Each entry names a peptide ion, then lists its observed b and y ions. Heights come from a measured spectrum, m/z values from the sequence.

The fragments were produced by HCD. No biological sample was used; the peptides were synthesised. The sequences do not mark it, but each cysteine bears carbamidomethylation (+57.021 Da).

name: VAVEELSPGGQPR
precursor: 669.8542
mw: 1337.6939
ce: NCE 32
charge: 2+
ms2:
  - [171.113, 32.0, "b2"]
  - [175.119, 2.0, "y1"]
  - [270.181, 12.0, "b3"]
  - [272.172, 9.0, "y2"]
  - [306.167, 4.0, "y6^2"]
  - [399.224, 7.0, "b4"]
  - [400.230, 2.0, "y3"]
  - [457.252, 2.0, "y4"]
  - [514.273, 7.0, "y5"]
  - [528.266, 7.0, "b5"]
  - [611.326, 100.0, "y6"]
  - [641.350, 4.0, "b6"]
  - [698.358, 74.0, "y7"]
  - [728.383, 1.0, "b7"]
  - [811.442, 35.0, "y8"]
  - [940.485, 28.0, "y9"]
  - [1069.527, 29.0, "y10"]
  - [1168.596, 7.0, "y11"]
  - [1239.633, 2.0, "y12"]

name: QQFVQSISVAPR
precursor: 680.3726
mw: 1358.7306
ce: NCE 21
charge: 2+
ms2:
  - [257.124, 30.8, "b2"]
  - [272.172, 53.9, "y2"]
  - [343.209, 76.9, "y3"]
  - [404.193, 15.4, "b3"]
  - [442.277, 7.7, "y4"]
  - [503.261, 15.4, "b4"]
  - [529.309, 76.9, "y5"]
  - [642.393, 23.1, "y6"]
  - [729.425, 76.9, "y7"]
  - [857.484, 100.0, "y8"]
  - [956.552, 23.1, "y9"]
  - [1103.621, 53.9, "y10"]

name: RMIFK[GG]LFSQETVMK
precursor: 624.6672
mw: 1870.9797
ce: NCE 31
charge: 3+
ms2:
  - [147.113, 23.0, "y1"]
  - [201.120, 5.0, "b3^2"]
  - [278.153, 20.0, "y2"]
  - [288.149, 5.0, "b2"]
  - [377.222, 11.0, "y3"]
  - [395.723, 17.0, "b5^2"]
  - [401.233, 30.0, "b3"]
  - [452.265, 12.0, "b6^2"]
  - [478.269, 12.0, "y4"]
  - [485.239, 5.0, "y8^2"]
  - [525.799, 8.0, "b7^2"]
  - [548.301, 48.0, "b4"]
  - [607.312, 17.0, "y5"]
  - [735.371, 23.0, "y6"]
  - [790.439, 36.0, "b5"]
  - [822.403, 100.0, "y7"]
  - [903.523, 27.0, "b6"]
  - [969.471, 71.0, "y8"]
  - [1050.592, 5.0, "b7"]
  - [1082.555, 21.0, "y9"]

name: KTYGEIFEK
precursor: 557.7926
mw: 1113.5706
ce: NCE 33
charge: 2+
ms2:
  - [147.113, 67.6, "y1"]
  - [230.150, 20.6, "b2"]
  - [276.155, 44.1, "y2"]
  - [393.213, 5.9, "b3"]
  - [423.224, 100.0, "y3"]
  - [536.308, 41.2, "y4"]
  - [579.277, 17.6, "b5"]
  - [665.350, 11.8, "y5"]
  - [692.361, 29.4, "b6"]
  - [722.372, 55.9, "y6"]
  - [839.430, 14.7, "b7"]
  - [885.435, 100.0, "y7"]
  - [968.472, 20.6, "b8"]
  - [986.483, 100.0, "y8"]

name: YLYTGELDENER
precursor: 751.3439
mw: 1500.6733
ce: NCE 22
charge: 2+
ms2:
  - [175.119, 3.0, "y1"]
  - [277.155, 82.0, "b2"]
  - [304.162, 2.0, "y2"]
  - [418.204, 6.0, "y3"]
  - [440.218, 27.0, "b3"]
  - [531.739, 5.0, "y9^2"]
  - [541.266, 19.0, "b4"]
  - [547.247, 9.0, "y4"]
  - [598.287, 4.0, "b5"]
  - [613.270, 100.0, "y10^2"]
  - [662.274, 28.0, "y5"]
  - [669.812, 9.0, "y11^2"]
  - [727.330, 11.0, "b6"]
  - [775.358, 29.0, "y6"]
  - [840.414, 6.0, "b7"]
  - [904.401, 15.0, "y7"]
  - [955.441, 3.0, "b8"]
  - [961.422, 68.0, "y8"]
  - [1062.470, 75.0, "y9"]
  - [1225.533, 76.0, "y10"]
  - [1327.569, 1.0, "b11"]
  - [1338.617, 3.0, "y11"]

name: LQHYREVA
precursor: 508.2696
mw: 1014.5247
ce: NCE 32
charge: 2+
ms2:
  - [242.150, 14.0, "b2"]
  - [349.690, 1.0, "b5^2"]
  - [379.209, 10.0, "b3"]
  - [387.698, 66.0, "y6^2"]
  - [414.212, 18.0, "b6^2"]
  - [451.728, 4.0, "y7^2"]
  - [463.746, 10.0, "b7^2"]
  - [474.267, 9.0, "y4"]
  - [637.330, 41.0, "y5"]
  - [774.389, 100.0, "y6"]
  - [827.416, 6.0, "b6"]
  - [902.448, 8.0, "y7"]

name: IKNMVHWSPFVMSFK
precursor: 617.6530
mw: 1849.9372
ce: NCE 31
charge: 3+
ms2:
  - [147.113, 23.0, "y1"]
  - [242.186, 21.0, "b2"]
  - [294.181, 16.0, "y2"]
  - [356.229, 6.0, "b3"]
  - [362.202, 10.0, "b6^2"]
  - [381.213, 28.0, "y3"]
  - [428.225, 41.0, "y7^2"]
  - [455.242, 10.0, "b7^2"]
  - [471.741, 2.0, "y8^2"]
  - [498.758, 14.0, "b8^2"]
  - [512.254, 26.0, "y4"]
  - [547.284, 4.0, "b9^2"]
  - [586.338, 3.0, "b5"]
  - [611.322, 21.0, "y5"]
  - [620.818, 8.0, "b10^2"]
  - [633.310, 42.0, "y10^2"]
  - [670.353, 9.0, "b11^2"]
  - [682.845, 12.0, "y11^2"]
  - [723.397, 32.0, "b6"]
  - [748.365, 11.0, "y12^2"]
  - [758.391, 18.0, "y6"]
  - [779.389, 3.0, "b13^2"]
  - [805.386, 100.0, "y13^2"]
  - [855.443, 92.0, "y7"]
  - [869.434, 74.0, "y14^2"]
  - [942.475, 66.0, "y8"]
  - [996.508, 9.0, "b8"]
  - [1128.555, 46.0, "y9"]
  - [1265.614, 20.0, "y10"]
  - [1364.682, 3.0, "y11"]

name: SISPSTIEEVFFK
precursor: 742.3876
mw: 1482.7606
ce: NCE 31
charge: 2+
ms2:
  - [147.113, 17.0, "y1"]
  - [201.123, 100.0, "b2"]
  - [288.155, 33.0, "b3"]
  - [294.181, 24.0, "y2"]
  - [385.208, 2.0, "b4"]
  - [441.250, 30.0, "y3"]
  - [456.247, 3.0, "y7^2"]
  - [472.240, 3.0, "b5"]
  - [540.318, 22.0, "y4"]
  - [550.287, 1.0, "y9^2"]
  - [573.288, 2.0, "b6"]
  - [598.814, 95.0, "y10^2"]
  - [642.330, 6.0, "y11^2"]
  - [669.361, 23.0, "y5"]
  - [798.403, 62.0, "y6"]
  - [815.415, 1.0, "b8"]
  - [911.487, 46.0, "y7"]
  - [1012.535, 50.0, "y8"]
  - [1043.526, 1.0, "b10"]
  - [1099.567, 70.0, "y9"]
  - [1196.620, 87.0, "y10"]
  - [1283.652, 39.0, "y11"]